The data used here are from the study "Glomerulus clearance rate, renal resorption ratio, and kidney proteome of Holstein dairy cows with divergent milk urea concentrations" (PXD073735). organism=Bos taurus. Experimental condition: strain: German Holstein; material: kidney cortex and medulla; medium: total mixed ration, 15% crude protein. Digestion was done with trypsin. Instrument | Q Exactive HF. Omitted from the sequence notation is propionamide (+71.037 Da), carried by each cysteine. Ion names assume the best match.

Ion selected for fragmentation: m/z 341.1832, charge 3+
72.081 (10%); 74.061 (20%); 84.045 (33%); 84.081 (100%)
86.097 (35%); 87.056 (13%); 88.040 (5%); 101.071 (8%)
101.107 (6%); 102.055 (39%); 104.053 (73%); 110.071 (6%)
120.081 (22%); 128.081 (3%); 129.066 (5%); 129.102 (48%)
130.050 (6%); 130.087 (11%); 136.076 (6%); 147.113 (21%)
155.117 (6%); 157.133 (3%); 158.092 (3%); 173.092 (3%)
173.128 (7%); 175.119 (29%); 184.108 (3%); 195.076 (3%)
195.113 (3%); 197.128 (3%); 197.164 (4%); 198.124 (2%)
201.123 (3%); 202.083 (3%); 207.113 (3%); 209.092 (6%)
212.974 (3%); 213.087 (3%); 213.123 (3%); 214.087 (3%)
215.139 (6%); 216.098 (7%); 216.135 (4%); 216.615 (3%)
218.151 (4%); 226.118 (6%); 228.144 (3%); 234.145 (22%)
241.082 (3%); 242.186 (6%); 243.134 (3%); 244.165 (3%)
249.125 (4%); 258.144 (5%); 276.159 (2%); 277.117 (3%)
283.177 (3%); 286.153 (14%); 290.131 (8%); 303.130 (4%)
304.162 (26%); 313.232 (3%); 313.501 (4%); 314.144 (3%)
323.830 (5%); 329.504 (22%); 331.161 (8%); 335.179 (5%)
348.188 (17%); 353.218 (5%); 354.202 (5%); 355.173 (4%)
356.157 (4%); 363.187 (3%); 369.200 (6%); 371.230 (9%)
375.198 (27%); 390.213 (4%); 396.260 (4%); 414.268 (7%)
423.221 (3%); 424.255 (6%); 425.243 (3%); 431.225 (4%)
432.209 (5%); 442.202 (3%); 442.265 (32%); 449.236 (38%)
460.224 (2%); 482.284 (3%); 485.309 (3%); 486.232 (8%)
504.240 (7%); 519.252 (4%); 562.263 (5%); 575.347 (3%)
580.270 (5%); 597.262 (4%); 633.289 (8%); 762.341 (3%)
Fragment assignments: y1++ = 74.061; immonium E-H2O = 84.045; immonium K-NH3 = 84.081; immonium L/I = 86.097; immonium N = 87.056; a1 = 101.107; immonium E = 102.055; immonium M = 104.053; y1-H2O = 129.102; y1-NH3 = 130.087; y1 = 147.113; b4-NH3++ = 213.123; y2-H2O = 216.135; y2 = 234.145; b2 = 242.186; internal-TNS = 303.130; y3-NH3 = 331.161; p-H2O+++ = 335.179; y3 = 348.188; b3-H2O = 353.218; b3-NH3 = 354.202; b3 = 371.230; a4 = 414.268; b4-H2O = 424.255; b4-NH3 = 425.243; y4-H2O = 431.225; y4-NH3 = 432.209; b4 = 442.265; y4 = 449.236; y5-H2O = 562.263; y5 = 580.270; y7-H2O = 762.341
Best candidate: KLEAMTNSK (confident)
Mods: none | Formula: C42H76N12O15S | Bonds covered: 7 of 8 | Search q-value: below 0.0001 | Species: Bos taurus | Neutral mass: 1020.528 Da